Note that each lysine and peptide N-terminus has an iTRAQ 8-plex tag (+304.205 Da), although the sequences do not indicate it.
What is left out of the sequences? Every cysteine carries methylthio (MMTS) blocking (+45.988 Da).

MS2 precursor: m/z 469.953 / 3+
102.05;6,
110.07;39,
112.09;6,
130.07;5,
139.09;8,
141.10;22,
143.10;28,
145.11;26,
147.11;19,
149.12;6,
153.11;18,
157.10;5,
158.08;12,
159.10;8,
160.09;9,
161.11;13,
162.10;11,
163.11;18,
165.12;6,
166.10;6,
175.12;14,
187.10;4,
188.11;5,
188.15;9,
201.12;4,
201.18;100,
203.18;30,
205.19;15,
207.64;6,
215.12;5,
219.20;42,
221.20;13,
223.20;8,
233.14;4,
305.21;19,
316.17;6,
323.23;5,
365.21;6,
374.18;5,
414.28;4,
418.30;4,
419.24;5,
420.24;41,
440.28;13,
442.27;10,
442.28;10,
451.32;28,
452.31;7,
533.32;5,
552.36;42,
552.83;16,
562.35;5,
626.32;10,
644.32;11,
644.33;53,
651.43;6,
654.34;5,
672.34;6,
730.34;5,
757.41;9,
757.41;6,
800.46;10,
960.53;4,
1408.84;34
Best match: HSDLVTK
ID confidence: very strong, 99%
Next best: none
Chemical formula: C48[13C]14H106N16[15N]2O18 | Calculated monoisotopic mass: 1406.8343 Da | Bonds covered: 6 of 6 | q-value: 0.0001 | From protein: Acetyl-CoA carboxylase 1 (ACACA, Q13085) | Protein positions: 1429-1435 | Measured neutral mass: 1406.837 Da
Identified fragments:
102.05;6 n/a,
110.07;39 immonium H,
112.09;6 n/a,
130.07;5 n/a,
139.09;8 n/a,
141.10;22 n/a,
143.10;28 n/a,
145.11;26 n/a,
147.11;19 n/a,
149.12;6 n/a,
153.11;18 n/a,
157.10;5 n/a,
158.08;12 n/a,
159.10;8 n/a,
160.09;9 n/a,
161.11;13 n/a,
162.10;11 n/a,
163.11;18 n/a,
165.12;6 n/a,
166.10;6 n/a,
175.12;14 n/a,
187.10;4 n/a,
188.11;5 n/a,
188.15;9 n/a,
201.12;4 n/a,
201.18;100 n/a,
203.18;30 n/a,
205.19;15 n/a,
207.64;6 n/a,
215.12;5 n/a,
219.20;42 n/a,
221.20;13 n/a,
223.20;8 n/a,
233.14;4 n/a,
305.21;19 n/a,
316.17;6 n/a,
323.23;5 n/a,
365.21;6 n/a,
374.18;5 n/a,
414.28;4 a1,
418.30;4 n/a,
419.24;5 n/a,
420.24;41 n/a,
440.28;13 y5(2+),
442.27;10 b1,
442.28;10 n/a,
451.32;28 y1,
452.31;7 n/a,
533.32;5 n/a,
552.36;42 y2,
552.83;16 n/a,
562.35;5 n/a,
626.32;10 b3-H2O,
644.32;11 n/a,
644.33;53 b3,
651.43;6 y3,
654.34;5 n/a,
672.34;6 n/a,
730.34;5 n/a,
757.41;9 n/a,
757.41;6 b4,
800.46;10 n/a,
960.53;4 n/a,
1408.84;34 n/a

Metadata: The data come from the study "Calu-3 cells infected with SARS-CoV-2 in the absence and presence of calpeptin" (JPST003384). The sample was sourced from Homo sapiens. Sample conditions: strain: Calu-3; material: cells. The digestion used trypsin. Measured on TripleTOF 5600.